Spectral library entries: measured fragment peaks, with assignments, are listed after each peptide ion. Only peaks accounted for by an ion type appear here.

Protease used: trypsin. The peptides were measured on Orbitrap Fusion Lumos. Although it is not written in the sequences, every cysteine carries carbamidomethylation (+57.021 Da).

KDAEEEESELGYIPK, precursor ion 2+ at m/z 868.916
101.107;3(a1+)  102.054;2(immonium E)  129.102;28(y1-H2O+)  130.086;4(y1-NH3+)  136.075;29(immonium Y)
147.112;19(y1+)  187.071;2(int. DA)  226.118;5(b2-H2O+)  226.154;19(y2-H2O+)  227.102;2(b2-NH3+)
241.081;2(int. EE-H2O)  244.131;6(b2+)  244.165;100(y2+)  259.091;3(int. EE)  297.155;2(b3-H2O+)
315.165;4(b3+)  316.114;2(int. DAE)  334.176;2(int. LGY)  357.249;10(y3+)  370.124;2(int. EEE-H2O)
388.135;2(int. EEE)  426.197;4(b4-H2O+)  444.208;4(b4+)  463.219;2(int. ELGY)  555.236;2(b5-H2O+)
573.251;5(b5+)  577.335;5(y5+)  690.419;3(y6+)  702.290;5(b6+)  813.328;2(b7-H2O+)
831.338;8(b7+)  900.359;3(b8-H2O+)  901.336;3(b8-NH3+)  906.485;3(y8+)  918.365;7(b8+)
1019.414;2(a9+)  1029.400;11(b9-H2O+)  1035.528;3(y9+)  1047.410;22(b9+)  1142.481;3(b10-H2O+)
1160.494;8(b10+)  1199.504;10(b11-H2O+)  1217.513;26(b11+)  1293.609;3(y11+)  1352.584;6(a12+)
1362.567;8(b12-H2O+)  1380.576;25(b12+)
Est. probability: 0.99